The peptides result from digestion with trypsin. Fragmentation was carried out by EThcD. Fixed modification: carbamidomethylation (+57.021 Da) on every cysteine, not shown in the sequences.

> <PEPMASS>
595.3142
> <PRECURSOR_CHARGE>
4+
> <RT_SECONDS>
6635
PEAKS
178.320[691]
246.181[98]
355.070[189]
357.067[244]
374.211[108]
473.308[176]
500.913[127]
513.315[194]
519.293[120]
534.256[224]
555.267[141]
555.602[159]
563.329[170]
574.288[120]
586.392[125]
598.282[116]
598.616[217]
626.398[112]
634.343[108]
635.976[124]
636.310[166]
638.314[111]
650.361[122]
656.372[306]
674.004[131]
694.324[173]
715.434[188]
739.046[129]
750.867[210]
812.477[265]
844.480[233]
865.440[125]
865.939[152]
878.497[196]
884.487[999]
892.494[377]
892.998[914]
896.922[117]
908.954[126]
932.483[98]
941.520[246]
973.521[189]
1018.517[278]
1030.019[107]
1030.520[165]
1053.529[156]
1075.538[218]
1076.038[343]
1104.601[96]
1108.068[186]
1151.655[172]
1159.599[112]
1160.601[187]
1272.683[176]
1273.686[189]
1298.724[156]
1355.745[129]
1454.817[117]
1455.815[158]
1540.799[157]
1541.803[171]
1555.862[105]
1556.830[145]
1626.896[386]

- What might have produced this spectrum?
  1) FREISLSHCQEIYELLNVK: 90%

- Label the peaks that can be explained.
  246.181 y(2)+ +VK
473.308 y(4)+ +LN
586.392 y(5)+ +L
715.434 y(6)+ +E
878.497 y(7)+ +Y
1104.601 z(9)+
865.440 z(14)++
908.954 z(15)++ +S
1030.019 z(17)++ +EI
1108.068 z(18)++ +R
739.046 z(18)+++
694.324 b(11)++
750.867 b(12)++ +I
500.913 b(12)+++
555.267 b(13)+++ +Y
896.922 b(14)++ +E
598.282 b(14)+++
635.976 b(15)+++ +L
563.329 c(4)+
650.361 c(5)+ +S
574.288 c(9)++
638.314 c(10)++ +Q
1018.517 c(16)++
1075.538 c(17)++ +N
534.256 internal QEIY
555.602 b(13)+++ iso1
598.616 b(14)+++ iso1
636.310 b(15)+++ iso1
865.939 z(14)++ iso1
1030.520 z(17)++ iso1
1076.038 c(17)++ iso1

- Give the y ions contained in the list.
  y2, y4, y5, y6 and y7.